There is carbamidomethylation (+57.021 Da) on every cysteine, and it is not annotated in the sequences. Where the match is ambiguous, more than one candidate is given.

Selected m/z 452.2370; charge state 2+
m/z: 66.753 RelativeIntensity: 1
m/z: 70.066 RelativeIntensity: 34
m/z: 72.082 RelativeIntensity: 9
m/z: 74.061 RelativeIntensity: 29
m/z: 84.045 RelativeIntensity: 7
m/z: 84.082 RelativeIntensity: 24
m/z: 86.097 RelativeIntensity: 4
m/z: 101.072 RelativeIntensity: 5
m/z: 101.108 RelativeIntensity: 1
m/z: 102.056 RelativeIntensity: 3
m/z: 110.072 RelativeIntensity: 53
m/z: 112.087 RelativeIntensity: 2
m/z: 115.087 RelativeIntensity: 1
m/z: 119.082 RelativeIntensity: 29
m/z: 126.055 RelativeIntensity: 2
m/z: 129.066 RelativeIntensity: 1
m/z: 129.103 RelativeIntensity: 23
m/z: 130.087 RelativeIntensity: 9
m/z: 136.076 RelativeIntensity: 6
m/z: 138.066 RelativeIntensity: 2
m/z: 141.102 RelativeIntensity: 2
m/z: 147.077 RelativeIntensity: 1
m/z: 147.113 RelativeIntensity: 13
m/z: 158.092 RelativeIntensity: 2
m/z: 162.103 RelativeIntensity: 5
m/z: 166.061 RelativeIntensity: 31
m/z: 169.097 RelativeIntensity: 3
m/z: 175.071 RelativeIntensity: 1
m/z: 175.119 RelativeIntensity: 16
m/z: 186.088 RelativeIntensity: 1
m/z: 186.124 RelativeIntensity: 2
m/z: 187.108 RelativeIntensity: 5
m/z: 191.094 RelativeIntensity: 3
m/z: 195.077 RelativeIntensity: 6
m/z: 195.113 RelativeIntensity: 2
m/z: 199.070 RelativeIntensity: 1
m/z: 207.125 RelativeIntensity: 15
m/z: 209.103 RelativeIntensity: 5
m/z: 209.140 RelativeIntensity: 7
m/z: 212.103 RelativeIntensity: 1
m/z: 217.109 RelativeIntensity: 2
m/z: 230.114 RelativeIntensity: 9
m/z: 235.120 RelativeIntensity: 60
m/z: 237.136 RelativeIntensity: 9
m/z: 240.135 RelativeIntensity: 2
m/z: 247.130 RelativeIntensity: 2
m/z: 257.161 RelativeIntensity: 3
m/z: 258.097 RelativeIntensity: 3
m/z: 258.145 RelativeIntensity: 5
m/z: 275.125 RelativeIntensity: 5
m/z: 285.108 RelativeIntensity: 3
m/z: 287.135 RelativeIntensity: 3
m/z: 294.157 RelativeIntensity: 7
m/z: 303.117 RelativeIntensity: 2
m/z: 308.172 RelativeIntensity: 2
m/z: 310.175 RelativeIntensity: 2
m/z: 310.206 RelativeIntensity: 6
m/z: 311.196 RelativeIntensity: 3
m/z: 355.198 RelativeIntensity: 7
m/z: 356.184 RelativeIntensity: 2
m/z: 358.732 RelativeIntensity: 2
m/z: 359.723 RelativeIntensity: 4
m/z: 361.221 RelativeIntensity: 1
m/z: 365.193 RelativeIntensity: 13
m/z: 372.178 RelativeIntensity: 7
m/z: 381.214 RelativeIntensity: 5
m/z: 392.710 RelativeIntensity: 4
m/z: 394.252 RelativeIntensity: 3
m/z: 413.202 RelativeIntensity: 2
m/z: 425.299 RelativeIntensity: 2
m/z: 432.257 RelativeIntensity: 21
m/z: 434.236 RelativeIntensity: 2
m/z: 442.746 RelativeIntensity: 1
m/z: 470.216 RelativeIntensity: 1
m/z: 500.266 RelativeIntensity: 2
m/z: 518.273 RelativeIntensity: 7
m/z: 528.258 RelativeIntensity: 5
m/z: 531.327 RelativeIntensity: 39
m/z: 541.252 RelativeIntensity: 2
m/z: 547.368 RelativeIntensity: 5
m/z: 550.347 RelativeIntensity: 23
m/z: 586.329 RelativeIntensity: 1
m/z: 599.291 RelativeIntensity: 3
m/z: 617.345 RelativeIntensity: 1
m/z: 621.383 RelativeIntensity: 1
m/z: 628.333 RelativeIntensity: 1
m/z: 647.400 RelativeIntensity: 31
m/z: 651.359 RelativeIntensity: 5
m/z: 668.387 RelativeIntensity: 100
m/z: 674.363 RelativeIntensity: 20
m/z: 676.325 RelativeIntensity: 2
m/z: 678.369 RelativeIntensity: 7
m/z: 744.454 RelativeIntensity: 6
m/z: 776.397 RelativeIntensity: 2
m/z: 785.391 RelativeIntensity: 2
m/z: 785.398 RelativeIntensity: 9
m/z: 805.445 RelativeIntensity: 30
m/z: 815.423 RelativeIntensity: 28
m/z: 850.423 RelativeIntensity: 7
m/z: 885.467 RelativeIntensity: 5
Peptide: TQGVHAYK 99%
Formula: C40H62N12O12
Error: -1.7 ppm
Backbone bonds with an ion: 6 of 7
Organism: Streptomyces rimosus
Precursor neutral mass: 902.459 Da
Order taken from the database: T1-Q2
Peaks accounted for: 72.082 = imm V | 74.061 = a(1) | 84.045 = imm Q-NH3 | 84.082 = imm K-NH3 | 101.072 = imm Q | 101.108 = imm K | 110.072 = imm H | 129.103 = y(1)-H2O | 130.087 = y(1)-NH3 | 136.076 = imm Y | 147.113 = y(1) | 212.103 = b(2)-H2O | 230.114 = b(2) | 287.135 = b(3) | 310.175 = y(2) | 381.214 = y(3) | 500.266 = y(4)-H2O | 518.273 = y(4) | 617.345 = y(5) | 674.363 = y(6) | 785.391 = y(7)-NH3

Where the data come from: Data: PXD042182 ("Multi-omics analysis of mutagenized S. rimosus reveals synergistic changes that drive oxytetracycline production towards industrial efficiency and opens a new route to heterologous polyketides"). Derived from Streptomyces rimosus subsp. rimosus. Conditions of this sample: material: cells. Proteins were subjected to digestion with trypsin. For these measurements the instrument was Q Exactive HF. Charge deconvolution was applied to those fragments whose charge was readable.